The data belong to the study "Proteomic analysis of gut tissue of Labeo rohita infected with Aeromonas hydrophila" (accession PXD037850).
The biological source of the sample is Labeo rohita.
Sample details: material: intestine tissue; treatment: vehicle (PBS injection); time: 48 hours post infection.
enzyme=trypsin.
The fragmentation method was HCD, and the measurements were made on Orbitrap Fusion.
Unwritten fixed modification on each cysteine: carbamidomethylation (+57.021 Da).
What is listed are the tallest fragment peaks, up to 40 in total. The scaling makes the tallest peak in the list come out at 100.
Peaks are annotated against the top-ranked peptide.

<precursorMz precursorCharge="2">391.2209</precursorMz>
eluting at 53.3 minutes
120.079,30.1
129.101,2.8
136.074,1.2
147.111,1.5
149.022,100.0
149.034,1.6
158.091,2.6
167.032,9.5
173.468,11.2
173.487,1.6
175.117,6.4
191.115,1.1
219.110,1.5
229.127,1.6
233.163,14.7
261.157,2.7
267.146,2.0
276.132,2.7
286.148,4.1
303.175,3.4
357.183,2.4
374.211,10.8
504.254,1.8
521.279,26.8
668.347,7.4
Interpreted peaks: 120.079: Imm-F, 158.091: y1-NH3, 175.117: y1, 191.115: internal FA-CO, 219.110: internal FA, 229.127: y2-NH3, 233.163: a2, 261.157: b2, 276.132: internal FAG, 286.148: y3-NH3, 303.175: y3, 357.183: y4-NH3, 374.211: y4, 504.254: y5-NH3, 521.279: y5, 668.347: y6
Matches: {"LFFAGAR": "secure"}
Monoisotopic mass: 780.4283 Da
Precursor error: -1.3 ppm
Bonds covered: 5 of 6
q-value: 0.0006
Measured neutral mass: 780.427 Da
Residues whose order the peaks leave open: G5-A6